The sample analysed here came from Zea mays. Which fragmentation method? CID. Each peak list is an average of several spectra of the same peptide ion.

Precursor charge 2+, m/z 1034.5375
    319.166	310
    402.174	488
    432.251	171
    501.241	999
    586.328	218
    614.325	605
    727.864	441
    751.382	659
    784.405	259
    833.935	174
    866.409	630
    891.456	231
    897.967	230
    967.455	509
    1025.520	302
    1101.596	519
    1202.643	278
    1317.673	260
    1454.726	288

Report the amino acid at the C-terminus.
Arginine, written R.

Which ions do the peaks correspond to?
m/z 319.166: y3
m/z 432.251: y4
m/z 891.456: y8
m/z 1101.596: y10
m/z 1202.643: y11
m/z 1317.673: y12
m/z 1454.726: y13
m/z 727.864: y13^2
m/z 784.405: y14^2
m/z 833.935: y15^2
m/z 897.967: y16^2
m/z 402.174: b3
m/z 501.241: b4
m/z 614.325: b5
m/z 751.382: b6
m/z 866.409: b7
m/z 967.455: b8
m/z 586.328: a5
m/z 1025.520: precursor-18^2

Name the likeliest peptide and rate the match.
{"LC[Carbamidomethyl]QVIHDTPLSC[Carbamidomethyl]LVIGSR": "99%"}

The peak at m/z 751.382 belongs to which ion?
The peak at m/z 751.382 is b6: the first 6 residues (LCQVIH), charge 1+.

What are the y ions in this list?
y3, y4, y8, y10, y11, y12, y13, y14, y15 and y16.

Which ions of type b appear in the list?
b3, b4, b5, b6, b7 and b8.

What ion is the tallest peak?
The peak at m/z 501.241 comes from b4, that is, the first 4 residues (LCQV), charge 1+.